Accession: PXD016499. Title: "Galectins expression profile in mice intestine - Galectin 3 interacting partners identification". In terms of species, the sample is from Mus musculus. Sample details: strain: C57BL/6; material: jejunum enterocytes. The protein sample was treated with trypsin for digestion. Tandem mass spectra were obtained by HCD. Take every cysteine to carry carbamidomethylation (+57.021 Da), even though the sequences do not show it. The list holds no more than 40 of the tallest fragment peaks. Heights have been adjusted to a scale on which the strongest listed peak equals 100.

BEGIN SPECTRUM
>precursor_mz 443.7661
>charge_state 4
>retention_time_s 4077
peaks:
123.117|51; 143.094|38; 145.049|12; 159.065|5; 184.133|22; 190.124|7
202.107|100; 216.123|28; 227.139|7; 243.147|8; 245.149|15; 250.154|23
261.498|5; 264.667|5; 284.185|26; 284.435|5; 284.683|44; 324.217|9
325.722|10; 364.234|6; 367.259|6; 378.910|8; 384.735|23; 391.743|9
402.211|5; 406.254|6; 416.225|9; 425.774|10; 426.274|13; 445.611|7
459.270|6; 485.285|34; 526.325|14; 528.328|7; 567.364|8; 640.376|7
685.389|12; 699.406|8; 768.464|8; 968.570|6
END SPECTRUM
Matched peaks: y_6 (640.376), b_3 +ILH (364.234)
Best match: ILHLLTQEALSIHGVK [possible]